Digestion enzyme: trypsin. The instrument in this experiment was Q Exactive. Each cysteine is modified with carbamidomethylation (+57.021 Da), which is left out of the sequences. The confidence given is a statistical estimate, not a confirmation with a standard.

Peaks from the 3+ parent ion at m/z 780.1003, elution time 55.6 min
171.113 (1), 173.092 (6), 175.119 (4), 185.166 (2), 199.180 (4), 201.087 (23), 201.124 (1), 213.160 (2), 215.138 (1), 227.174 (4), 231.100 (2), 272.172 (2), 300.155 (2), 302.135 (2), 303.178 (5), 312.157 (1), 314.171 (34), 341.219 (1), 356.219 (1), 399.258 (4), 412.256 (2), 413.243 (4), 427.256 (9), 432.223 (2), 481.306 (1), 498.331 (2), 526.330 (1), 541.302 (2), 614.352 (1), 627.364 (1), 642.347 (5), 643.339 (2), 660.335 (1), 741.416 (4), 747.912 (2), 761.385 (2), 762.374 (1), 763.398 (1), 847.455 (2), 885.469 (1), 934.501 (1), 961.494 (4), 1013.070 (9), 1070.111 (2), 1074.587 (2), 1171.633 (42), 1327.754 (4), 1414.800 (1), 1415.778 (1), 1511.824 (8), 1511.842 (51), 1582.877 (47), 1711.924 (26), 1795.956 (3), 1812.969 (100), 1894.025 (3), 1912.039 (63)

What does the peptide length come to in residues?
Residues: 21.

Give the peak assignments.
y1 +R 175.119
y2 +Q 303.178
y3 +E 432.223
y5 +VE 660.335
y6 +T 761.385
y8 +TV 961.494
y9 +I 1074.587
y10 +P 1171.633
y11 +K[Dimethyl] 1327.754
y12 +S 1414.800
y13 +P 1511.842
y14 +A 1582.877
y15 +E 1711.924
y16 +T 1812.969
y17 +V 1912.039
y18++ +L 1013.070
b2 +AE 201.087
b3 +L 314.171
b4 +L 427.256
b5 +V 526.330
b6 +T 627.364
y13-NH3++ 747.912
y15-H2O++ 847.455
y16-NH3 1795.956
y17-H2O 1894.025
a2 173.092
a4 399.258
a5 498.331
int(LV-CO) 185.166
int(LL-CO) 199.180
int(VT) 201.124
int(LV) 213.160
int(IT) 215.138
int(LL) 227.174
int(TE) 231.100
int(TEA) 302.135
int(PSK[Dimethyl]) 341.219
int(ELL) 356.219
int(APSK[Dimethyl]) 412.256

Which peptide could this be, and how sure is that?
1) AELLVTEAPSK[Dimethyl]PITVTVEEQR (confidence 0.90)

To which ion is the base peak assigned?
The annotation at m/z 1812.969 is y16, which stands for the last 16 residues (TEAPSKPITVTVEEQR), charge 1+.

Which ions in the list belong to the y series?
y1, y2, y3, y5, y6, y8, y9, y10, y11, y12, y13, y14, y15, y16, y17 and y18.

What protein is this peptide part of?
Basement membrane-specific heparan sulfate proteoglycan core protein (HSPG2, P98160), residues 1759 to 1779.